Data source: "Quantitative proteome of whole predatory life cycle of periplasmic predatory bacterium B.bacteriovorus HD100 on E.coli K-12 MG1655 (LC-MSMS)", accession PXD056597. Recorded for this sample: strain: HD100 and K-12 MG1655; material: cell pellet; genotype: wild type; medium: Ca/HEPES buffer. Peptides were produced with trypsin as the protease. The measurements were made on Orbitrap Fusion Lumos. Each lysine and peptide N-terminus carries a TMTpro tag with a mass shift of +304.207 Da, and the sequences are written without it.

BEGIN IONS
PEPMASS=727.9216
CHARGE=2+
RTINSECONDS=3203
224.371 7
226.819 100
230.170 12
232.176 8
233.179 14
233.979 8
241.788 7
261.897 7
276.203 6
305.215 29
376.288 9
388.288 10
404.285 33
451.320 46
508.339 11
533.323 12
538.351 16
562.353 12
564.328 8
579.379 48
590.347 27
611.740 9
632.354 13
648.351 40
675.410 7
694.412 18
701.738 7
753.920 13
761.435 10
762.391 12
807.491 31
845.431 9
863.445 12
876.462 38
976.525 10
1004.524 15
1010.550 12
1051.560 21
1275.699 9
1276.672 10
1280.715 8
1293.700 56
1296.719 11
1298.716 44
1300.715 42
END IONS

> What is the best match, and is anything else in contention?
VEDLDQK [0.99]

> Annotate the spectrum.
y2: 579.379
y1: 451.320
b3: 648.351
b5: 876.462
b1: 404.285
y4: 807.491
tag ion: 305.215
y6: 1051.560
y3: 694.412
b6: 1004.524
y2-NH3: 562.353
b2: 533.323
b4: 761.435
a6: 976.525
a1: 376.288

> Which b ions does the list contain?
b1, b2, b3, b4, b5 and b6.